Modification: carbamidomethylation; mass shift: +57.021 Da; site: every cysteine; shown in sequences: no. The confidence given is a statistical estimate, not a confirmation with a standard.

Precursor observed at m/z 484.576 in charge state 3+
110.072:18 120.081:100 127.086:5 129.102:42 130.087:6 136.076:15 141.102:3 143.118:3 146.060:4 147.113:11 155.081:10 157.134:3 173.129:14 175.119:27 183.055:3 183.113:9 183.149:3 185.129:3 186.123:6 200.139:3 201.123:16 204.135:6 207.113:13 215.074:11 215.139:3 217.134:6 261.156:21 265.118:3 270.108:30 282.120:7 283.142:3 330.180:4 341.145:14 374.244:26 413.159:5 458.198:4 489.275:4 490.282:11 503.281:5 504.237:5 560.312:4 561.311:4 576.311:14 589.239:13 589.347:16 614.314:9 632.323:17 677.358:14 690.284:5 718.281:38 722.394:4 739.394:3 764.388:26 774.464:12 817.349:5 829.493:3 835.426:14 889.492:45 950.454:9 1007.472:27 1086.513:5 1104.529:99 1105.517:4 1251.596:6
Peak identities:
m/z 120.081: Imm-F
m/z 127.086: PG-28 internal
m/z 155.081: PG internal
m/z 173.129: a2
m/z 175.119: y1
m/z 183.113: b2-18
m/z 200.139: AK internal
m/z 201.123: b2
m/z 270.108: PGD internal
m/z 330.180: b3-18
m/z 341.145: PGDA internal
m/z 489.275: y4
m/z 504.237: y10^2
m/z 576.311: y5
m/z 677.358: y6
m/z 764.388: y7
m/z 835.426: y8
m/z 950.454: y9
m/z 1007.472: y10
m/z 1086.513: y11-18
m/z 1104.529: y11
m/z 1251.596: y12
ID: ISFPGDASTSDAKR
Assignment confidence: 0.99
PTMs: none
Chemical formula: C61H98N18O23
Calculated monoisotopic mass: 1450.7052 Da
Share of listed intensity explained: 52%
Bonds covered: 10 of 13
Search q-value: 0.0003
Source protein: DWNN domain-containing protein (LOC100823388, A0A0Q3M8R3)
Location: 757-770
Organism: Brachypodium distachyon

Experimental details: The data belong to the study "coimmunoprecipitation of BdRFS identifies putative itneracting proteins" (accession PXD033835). Taxon: Brachypodium distachyon. Conditions of this sample: material: leaf; health: healthy; extract: co-immunoprecipitation eluate, in-gel trypsin digest. Digestion protease: trypsin. Note that the instrument was Q Exactive HF. Processing: isotope clusters collapsed and converted to charge 1; other peaks left as measured.